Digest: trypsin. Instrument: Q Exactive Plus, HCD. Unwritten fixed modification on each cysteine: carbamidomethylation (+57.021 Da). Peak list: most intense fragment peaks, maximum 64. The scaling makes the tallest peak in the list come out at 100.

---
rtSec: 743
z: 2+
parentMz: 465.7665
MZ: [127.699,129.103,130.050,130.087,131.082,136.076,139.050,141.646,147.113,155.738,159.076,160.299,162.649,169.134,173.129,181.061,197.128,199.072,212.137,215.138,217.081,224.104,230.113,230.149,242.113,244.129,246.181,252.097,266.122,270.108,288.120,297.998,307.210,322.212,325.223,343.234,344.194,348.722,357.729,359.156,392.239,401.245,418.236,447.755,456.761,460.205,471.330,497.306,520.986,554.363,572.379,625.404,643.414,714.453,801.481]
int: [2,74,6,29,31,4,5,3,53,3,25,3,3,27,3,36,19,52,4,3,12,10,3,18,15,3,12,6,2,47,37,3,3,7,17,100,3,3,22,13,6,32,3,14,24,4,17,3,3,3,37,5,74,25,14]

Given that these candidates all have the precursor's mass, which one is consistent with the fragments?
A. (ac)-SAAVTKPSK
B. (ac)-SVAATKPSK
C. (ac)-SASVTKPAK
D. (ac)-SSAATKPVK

D ((ac)-SSAATKPVK).

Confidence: 99%
Identified fragments: 147.113 y1; 246.181 y2; 343.234 y3; 471.330 y4; 572.379 y5; 643.414 y6; 322.212 y6^2; 714.453 y7; 357.729 y7^2; 801.481 y8; 401.245 y8^2; 130.050 b1; 217.081 b2; 288.120 b3; 359.156 b4; 460.205 b5; 129.103 y1-H2O; 130.087 y1-NH3; 325.223 y3-H2O; 554.363 y5-H2O; 625.404 y6-H2O; 348.722 y7-H2O^2; 392.239 y8-H2O^2; 199.072 b2-H2O; 270.108 b3-H2O; 456.761 prec-H2O^2; 131.082 internal-SA-CO; 159.076 internal-SA; 169.134 internal-PV-CO; 197.128 internal-PV; 212.137 internal-TK-H2O; 230.113 internal-SAA; 230.149 internal-TK; 244.129 internal-AAT